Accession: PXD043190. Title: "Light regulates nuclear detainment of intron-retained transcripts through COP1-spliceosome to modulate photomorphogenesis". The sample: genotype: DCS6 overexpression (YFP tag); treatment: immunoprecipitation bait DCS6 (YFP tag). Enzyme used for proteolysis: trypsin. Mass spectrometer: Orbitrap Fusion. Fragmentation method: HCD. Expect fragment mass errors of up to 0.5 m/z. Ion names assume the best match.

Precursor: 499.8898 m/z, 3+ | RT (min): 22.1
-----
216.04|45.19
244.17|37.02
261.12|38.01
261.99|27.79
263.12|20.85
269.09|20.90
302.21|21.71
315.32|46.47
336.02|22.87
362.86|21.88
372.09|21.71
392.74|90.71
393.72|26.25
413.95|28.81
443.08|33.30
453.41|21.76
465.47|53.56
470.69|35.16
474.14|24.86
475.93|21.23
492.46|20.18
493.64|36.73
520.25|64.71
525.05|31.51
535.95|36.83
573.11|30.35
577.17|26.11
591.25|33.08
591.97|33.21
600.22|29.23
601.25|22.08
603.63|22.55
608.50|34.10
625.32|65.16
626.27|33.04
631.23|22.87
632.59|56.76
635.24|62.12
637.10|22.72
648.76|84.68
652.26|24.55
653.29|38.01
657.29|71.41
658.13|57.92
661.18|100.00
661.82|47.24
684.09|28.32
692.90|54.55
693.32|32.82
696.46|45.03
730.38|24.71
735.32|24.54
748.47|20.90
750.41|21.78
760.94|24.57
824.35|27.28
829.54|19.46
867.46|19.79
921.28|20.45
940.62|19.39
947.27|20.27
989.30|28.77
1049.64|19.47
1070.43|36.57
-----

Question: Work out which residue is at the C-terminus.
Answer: K (lysine).

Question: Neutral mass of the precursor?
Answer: 1496.648 Da, i.e. (m/z − 1.00728) × 3.

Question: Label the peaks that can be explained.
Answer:
492.46,y4
696.46,y6 +GM[Oxidation]
824.35,y7 +K
470.69,y8++ +D
1070.43,y9 +M
535.95,y9++
600.22,y10++ +E
657.29,y11++ +N
692.90,y12++ +A
474.14,y4-H2O

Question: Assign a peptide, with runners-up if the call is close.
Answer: {"IANEMDKGM[Oxidation]ETDK": "95%"}